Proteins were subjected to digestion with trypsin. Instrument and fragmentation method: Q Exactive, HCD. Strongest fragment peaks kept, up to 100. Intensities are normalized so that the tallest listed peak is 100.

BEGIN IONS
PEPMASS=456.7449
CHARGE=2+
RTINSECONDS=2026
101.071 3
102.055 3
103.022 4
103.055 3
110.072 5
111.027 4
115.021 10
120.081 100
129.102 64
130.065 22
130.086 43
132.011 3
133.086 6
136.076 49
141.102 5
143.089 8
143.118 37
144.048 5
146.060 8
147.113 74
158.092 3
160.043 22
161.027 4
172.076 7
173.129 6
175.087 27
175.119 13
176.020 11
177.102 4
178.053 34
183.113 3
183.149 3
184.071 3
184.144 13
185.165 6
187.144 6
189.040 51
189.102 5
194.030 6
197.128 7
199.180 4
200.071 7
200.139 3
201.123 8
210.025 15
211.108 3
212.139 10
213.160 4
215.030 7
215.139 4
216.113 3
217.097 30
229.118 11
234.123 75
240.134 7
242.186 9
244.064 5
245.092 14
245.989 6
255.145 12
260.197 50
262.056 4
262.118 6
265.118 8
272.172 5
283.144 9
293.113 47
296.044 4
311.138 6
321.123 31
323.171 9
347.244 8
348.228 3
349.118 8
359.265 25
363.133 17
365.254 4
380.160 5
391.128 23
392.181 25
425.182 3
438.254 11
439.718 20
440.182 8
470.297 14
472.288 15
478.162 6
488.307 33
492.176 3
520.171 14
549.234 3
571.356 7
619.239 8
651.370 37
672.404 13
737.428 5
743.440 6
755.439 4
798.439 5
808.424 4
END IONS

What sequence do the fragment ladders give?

Since the precursor at m/z 456.7449 has charge 2+, its neutral mass is 911.475 Da.

Reading the y ions from the C-terminus, with water plus a proton (19.018) as the start:
y1 147.113: +128.095 = K
y2 260.197: +113.084 = L/I
y3 359.265: +99.068 = V
y4 488.307: +129.042 = E
y5 651.370: +163.063 = Y
y6 798.439: +147.069 = F
From: last y ion; to: whole peptide (MH+); difference: 114.04 = N

For the b series, read from the N-terminus and start from a proton (1.007):
b2 262.118: +261.111 = a mass that would fit F + N
b3 425.182: +163.064 = Y

The sequence assigned to this spectrum is NFYEVLK, and its computed mass is 911.475 Da. Caveat: nothing in these steps tells L from I.

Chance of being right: 0.99
Peak annotations:
imm. E 102.06
imm. F 120.08
y1-H2O 129.10
y1-NH3 130.09
imm. Y 136.08
y1 147.11
a2 234.12
y2-H2O 242.19
b2-NH3 245.09
y2 260.20
b2 262.12
y3 359.27
internal YEV 392.18
b3 425.18
internal FYE 440.18
y4-H2O 470.30
y4 488.31
y5 651.37
y6 798.44